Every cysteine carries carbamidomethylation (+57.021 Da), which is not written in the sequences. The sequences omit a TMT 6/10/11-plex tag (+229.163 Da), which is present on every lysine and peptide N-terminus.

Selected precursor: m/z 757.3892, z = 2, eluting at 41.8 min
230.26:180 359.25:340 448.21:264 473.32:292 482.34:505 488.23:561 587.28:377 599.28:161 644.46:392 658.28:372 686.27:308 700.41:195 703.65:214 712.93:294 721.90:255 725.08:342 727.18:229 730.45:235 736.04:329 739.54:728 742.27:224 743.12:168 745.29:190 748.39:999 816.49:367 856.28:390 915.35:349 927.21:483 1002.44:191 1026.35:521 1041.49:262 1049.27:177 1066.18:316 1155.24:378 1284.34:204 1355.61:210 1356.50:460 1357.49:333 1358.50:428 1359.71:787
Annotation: 599.28 is y5, 856.28 is y8 +SAV, 927.21 is y9 +A, 1026.35 is y10 +V, 1155.24 is y11 +E, 359.25 is b1 +E, 488.23 is b2 +E, 587.28 is b3 +V, 658.28 is b4 +A, 745.29 is b5 +S, 816.49 is b6 +A, 915.35 is b7 +V, 1002.44 is b8 +S, 727.18 is b5-H2O, 748.39 is precursor-H2O^2
Potential peptides: {"EEVASAVSSSYR": "99%"}
Modified residues: only the fixed ones | Elemental formula: C61[13C]4H105N16[15N]O24 | Calculated mass: 1512.7623 Da | Error: +1.0 ppm | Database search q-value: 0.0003 | From protein: Microtubule-associated protein 6 (MAP6, Q96JE9) | Taxon: Homo sapiens | Neutral mass: 1512.764 Da

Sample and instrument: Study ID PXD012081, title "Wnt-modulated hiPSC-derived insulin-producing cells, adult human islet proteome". Species sampled: Homo sapiens. Conditions of this sample: run type: fraction series; material: hiPSC-derived pancreatic endocrine cells and adult pancreatic islets (mixed in TMT pool); extract: basic pH reversed-phase peptide fraction. Protein cleavage by trypsin. Which instrument and fragmentation? Orbitrap Fusion and CID. The fragment scans are low resolution (about ±0.5 m/z).